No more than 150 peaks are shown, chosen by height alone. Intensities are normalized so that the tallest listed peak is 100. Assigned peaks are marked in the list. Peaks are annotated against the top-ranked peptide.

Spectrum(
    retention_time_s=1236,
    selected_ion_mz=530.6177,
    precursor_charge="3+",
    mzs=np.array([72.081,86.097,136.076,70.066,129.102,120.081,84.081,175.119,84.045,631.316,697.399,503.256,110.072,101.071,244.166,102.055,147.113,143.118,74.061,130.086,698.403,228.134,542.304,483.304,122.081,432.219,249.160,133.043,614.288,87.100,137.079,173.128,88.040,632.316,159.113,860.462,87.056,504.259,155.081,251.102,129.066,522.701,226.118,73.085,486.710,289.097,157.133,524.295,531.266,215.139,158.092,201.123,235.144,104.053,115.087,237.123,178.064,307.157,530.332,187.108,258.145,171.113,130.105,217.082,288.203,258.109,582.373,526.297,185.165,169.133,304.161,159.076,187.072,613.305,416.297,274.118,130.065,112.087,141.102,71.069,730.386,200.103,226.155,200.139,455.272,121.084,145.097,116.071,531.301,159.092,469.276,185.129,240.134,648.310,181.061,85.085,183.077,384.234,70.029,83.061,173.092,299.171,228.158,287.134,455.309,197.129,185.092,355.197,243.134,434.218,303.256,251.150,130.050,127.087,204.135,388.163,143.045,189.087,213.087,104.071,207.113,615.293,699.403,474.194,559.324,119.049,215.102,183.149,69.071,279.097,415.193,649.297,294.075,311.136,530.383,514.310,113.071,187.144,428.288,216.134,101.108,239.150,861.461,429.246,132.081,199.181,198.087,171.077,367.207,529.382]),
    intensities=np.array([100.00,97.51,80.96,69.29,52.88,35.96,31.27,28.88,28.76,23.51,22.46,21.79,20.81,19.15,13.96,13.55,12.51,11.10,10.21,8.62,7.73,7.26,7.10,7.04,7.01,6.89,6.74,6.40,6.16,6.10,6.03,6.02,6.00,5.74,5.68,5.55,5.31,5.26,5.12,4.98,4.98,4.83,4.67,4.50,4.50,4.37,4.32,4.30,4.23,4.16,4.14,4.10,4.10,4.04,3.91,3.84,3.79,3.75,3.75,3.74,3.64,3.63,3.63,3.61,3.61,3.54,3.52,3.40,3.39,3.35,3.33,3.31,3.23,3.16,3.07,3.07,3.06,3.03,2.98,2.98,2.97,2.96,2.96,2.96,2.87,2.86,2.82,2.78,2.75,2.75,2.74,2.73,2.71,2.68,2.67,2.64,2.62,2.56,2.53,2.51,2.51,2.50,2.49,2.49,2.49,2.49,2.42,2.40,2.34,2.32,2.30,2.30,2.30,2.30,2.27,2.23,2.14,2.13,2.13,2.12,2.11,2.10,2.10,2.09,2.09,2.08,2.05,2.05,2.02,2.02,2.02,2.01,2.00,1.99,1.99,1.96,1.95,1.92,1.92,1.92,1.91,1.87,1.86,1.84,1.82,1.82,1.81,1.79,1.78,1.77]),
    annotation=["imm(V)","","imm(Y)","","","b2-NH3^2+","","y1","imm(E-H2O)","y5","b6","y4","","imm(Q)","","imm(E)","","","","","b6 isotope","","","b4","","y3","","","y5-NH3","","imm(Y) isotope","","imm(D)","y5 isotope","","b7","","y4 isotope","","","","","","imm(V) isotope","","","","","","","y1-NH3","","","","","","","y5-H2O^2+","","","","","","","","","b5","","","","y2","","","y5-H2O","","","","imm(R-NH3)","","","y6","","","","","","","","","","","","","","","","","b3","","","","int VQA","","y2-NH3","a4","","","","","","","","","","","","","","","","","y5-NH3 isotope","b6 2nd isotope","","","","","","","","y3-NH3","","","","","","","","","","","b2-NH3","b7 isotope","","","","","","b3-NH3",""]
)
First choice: VRQVVDYVQAQER
Estimated probability: 0.99
Modified residues: none
Elemental formula: C68H112N22O22
Theoretical neutral mass: 1588.8322 Da
Share of listed intensity explained: 42%
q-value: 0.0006
From protein: Protein PML (Pml, Q60953)
Residues: 287-299
Organism: Mus musculus
Precursor neutral mass: 1588.831 Da
Order not fixed by the main ion series: V1-Q3

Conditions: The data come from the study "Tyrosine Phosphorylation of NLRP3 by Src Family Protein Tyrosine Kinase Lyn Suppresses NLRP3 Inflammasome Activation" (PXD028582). Source organism: Mus musculus. The study asks how the NLRP3 inflammasome is regulated, focusing on tyrosine phosphorylation of NLRP3 by the Src family kinase Lyn after inflammasome stimulation. Mass spectrometry was used to map phosphorylation sites on NLRP3, identifying Tyr918. Only one run is deposited, apparently from ATP-stimulated material. Digestion protease: trypsin. Measurements were performed with Q Exactive HF as the instrument.